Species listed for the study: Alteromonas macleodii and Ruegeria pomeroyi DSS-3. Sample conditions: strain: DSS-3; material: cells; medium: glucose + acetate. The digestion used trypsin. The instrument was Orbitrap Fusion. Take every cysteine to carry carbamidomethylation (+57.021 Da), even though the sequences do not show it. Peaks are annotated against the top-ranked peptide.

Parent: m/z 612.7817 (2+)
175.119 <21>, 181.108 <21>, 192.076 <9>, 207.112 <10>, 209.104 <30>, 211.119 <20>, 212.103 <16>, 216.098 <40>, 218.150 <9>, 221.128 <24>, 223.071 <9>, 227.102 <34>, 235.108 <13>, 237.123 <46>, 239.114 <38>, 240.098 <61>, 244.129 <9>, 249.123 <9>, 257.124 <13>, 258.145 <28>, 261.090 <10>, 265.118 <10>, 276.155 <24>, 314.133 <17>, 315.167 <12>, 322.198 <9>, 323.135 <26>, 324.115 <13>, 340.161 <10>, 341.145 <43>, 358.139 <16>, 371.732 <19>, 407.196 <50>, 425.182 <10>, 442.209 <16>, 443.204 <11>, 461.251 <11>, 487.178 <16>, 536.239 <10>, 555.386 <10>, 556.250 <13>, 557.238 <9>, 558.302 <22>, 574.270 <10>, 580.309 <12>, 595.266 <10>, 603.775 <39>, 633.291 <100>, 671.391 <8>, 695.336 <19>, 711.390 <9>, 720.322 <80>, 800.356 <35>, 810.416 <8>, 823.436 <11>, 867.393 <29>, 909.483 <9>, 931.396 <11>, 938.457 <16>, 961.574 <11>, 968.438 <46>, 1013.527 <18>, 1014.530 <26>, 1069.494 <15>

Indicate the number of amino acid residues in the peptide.
It contains 10 residues.

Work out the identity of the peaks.
207.112 → FS-CO internal
221.128 → TF-CO internal
227.102 → PE internal
235.108 → FS internal
239.114 → b2-H2O
240.098 → b2-NH3
249.123 → TF internal
257.124 → b2
258.145 → y2-H2O
261.090 → EM internal
276.155 → y2
314.133 → SPE internal
340.161 → b3-H2O
341.145 → b3-NH3
407.196 → y3
536.239 → y4
603.775 → prec-H2O²⁺
633.291 → y5
720.322 → y6
800.356 → b7-H2O
867.393 → y7
931.396 → b8-H2O
968.438 → y8

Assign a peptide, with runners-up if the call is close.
{"QQTFSPEMEK": "very strong"}